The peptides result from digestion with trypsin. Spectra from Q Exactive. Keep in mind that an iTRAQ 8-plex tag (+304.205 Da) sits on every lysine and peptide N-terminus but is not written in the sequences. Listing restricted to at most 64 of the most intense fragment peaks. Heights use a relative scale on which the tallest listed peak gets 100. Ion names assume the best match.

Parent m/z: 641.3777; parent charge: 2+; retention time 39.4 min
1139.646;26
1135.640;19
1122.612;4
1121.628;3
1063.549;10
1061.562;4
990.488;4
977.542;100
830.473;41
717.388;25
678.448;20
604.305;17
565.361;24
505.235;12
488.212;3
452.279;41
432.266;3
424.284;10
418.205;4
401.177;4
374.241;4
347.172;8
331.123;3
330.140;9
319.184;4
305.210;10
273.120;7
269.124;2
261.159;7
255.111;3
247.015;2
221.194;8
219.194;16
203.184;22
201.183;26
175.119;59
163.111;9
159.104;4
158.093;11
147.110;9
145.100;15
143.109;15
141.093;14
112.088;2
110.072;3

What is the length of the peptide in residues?
A total of 9 residues.

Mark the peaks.
175.12 y1; 830.47 y8; 452.28 b1; 717.39 y7; 565.36 b2; 678.45 b3; 604.31 y6; 505.24 y5; 158.09 y1-NH3; 305.21 intact tag; 424.28 a1; 330.14 y3-NH3; 273.12 y2-NH3; 401.18 y4-NH3; 418.21 y4; 488.21 y5-NH3; 331.12 internal SAGD; 112.09 imm. R-NH3

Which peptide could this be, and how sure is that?
FLLVSAGDR
Estimated probability: 0.99
Could also be: none close

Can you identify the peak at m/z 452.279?
For m/z 452.279, the assignment is b1: the first residue (F), charge 1+.

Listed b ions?
b1, b2 and b3.

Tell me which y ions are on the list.
y1, y4, y5, y6, y7 and y8.